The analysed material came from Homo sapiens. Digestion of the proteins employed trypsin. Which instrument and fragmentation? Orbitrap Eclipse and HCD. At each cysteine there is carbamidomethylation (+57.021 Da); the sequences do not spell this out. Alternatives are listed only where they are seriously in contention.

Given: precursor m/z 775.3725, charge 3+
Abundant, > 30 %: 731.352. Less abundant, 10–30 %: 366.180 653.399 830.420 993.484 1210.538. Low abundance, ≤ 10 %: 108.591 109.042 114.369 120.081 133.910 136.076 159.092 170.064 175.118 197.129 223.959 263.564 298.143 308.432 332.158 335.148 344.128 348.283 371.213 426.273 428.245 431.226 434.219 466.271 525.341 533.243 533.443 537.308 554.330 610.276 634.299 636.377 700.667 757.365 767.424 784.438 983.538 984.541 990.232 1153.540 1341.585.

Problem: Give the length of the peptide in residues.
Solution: 21 residues.

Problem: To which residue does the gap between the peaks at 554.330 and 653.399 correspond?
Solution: Delta = 99.069; match: valine (V) (residue mass 99.068).

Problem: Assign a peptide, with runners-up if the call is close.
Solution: QAGLLAVMAQMGCYVPAEVCR
P(correct): 0.99

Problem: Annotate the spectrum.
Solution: {"y6": 731.35, "y10": 1210.54, "y8": 993.48, "y7": 830.42, "y6(2+)": 366.18, "b7": 653.40, "imm Y": 136.08, "y5": 634.30, "b7-NH3": 636.38, "b8": 784.44, "b10 13C": 984.54, "y3": 434.22, "b10": 983.54, "b6": 554.33, "y11": 1341.59, "b6-NH3": 537.31, "y1": 175.12, "b5-NH3": 466.27, "VP internal": 197.13, "y2": 335.15, "PAE internal": 298.14}

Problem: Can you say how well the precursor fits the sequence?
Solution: Using the theoretical m/z of 775.3721, one obtains an error of +0.5 ppm.

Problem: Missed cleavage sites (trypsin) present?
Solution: No missed sites.

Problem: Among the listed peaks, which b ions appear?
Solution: b6, b7, b8 and b10.

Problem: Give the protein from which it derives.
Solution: DNA mismatch repair protein Msh6 (MSH6, P52701), residues 1146 to 1166.